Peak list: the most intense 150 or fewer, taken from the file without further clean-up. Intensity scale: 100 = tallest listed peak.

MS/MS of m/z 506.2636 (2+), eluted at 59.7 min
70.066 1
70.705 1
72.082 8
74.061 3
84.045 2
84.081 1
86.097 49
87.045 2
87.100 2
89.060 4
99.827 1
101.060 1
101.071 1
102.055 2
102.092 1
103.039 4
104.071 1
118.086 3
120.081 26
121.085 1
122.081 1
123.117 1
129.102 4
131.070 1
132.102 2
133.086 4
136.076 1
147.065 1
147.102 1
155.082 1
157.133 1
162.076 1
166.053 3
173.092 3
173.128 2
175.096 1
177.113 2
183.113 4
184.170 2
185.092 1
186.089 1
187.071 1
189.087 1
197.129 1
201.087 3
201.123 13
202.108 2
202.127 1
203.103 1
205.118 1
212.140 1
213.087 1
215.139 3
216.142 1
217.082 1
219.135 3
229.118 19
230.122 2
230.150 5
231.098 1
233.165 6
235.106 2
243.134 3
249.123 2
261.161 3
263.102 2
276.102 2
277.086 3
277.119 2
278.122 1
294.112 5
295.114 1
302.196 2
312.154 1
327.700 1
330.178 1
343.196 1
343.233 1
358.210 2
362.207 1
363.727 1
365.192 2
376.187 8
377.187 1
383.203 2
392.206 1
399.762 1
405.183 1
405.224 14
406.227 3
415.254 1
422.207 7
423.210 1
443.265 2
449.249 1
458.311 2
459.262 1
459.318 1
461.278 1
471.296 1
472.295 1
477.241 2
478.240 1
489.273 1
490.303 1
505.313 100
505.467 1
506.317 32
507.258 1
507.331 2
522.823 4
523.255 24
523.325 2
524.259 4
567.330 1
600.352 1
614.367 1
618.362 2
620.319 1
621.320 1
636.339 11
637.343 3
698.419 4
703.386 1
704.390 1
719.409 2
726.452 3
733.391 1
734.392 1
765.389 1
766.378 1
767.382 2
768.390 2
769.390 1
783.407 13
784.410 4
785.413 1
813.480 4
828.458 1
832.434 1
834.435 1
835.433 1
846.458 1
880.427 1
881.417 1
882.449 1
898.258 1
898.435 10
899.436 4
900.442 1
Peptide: IDFLTKQM[+15.9949] (confidence 99%)
Theoretical neutral mass: 1010.5107 Da | Precursor mass error: +2.0 ppm | Share of listed intensity explained: 49% | Protein: Prefoldin subunit 5 (PFDN5, Q99471) | Residues: 107-114 | Neutral mass: 1010.513 Da
Peaks accounted for:
* 74.061 = imm(T)
* 84.045 = imm(Q-NH3)
* 84.081 = imm(K-NH3)
* 86.097 = imm(L/I)
* 87.100 = imm(L/I) 13C
* 101.071 = imm(Q)
* 102.055 = y1-CH4SO
* 120.081 = imm(F)
* 121.085 = imm(F) 13C
* 166.053 = y1
* 197.129 = int. LT-H2O
* 201.123 = a2
* 202.127 = a2 13C
* 212.140 = int. TK-H2O
* 215.139 = int. LT
* 216.142 = int. LT 13C
* 229.118 = b2
* 230.122 = b2 13C
* 230.150 = int. TK
* 233.165 = int. FL-CO
* 235.106 = int. DF-CO
* 261.161 = int. FL
* 263.102 = int. DF
* 276.102 = y2-H2O
* 277.086 = y2-NH3
* 294.112 = y2
* 295.114 = y2 13C
* 343.233 = int. LTK
* 358.210 = y3-CH4SO
* 362.207 = int. FLT
* 376.187 = b3
* 377.187 = b3 13C
* 383.203 = y6-H2O²⁺
* 392.206 = y6²⁺
* 405.183 = y3-NH3
* 422.207 = y3
* 423.210 = y3 13C
* 461.278 = a4
* 471.296 = int. LTKQ
* 489.273 = b4
* 490.303 = int. FLTK
* 523.255 = y4
* 524.259 = y4 13C
* 636.339 = y5
* 637.343 = y5 13C
* 719.409 = y6-CH4SO
* 765.389 = y6-H2O
* 766.378 = y6-NH3
* 783.407 = y6
* 784.410 = y6 13C
* 785.413 = y6 13C2
* 828.458 = b7-H2O
* 834.435 = y7-CH4SO
* 835.433 = y7-CH4SO 13C
* 880.427 = y7-H2O
* 898.435 = y7
* 899.436 = y7 13C
* 900.442 = y7 13C2

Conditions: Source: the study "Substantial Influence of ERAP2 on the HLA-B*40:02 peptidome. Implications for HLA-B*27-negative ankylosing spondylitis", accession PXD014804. The sample originates from Homo sapiens. Recorded for this sample: strain: HMy2.C1R transfected with HLA-B*40:02; material: B lymphoblastoid cells; extract: HLA class I-bound peptides (W6/32 immunoaffinity, acid elution). Protease: none. Acquired on Q Exactive with HCD.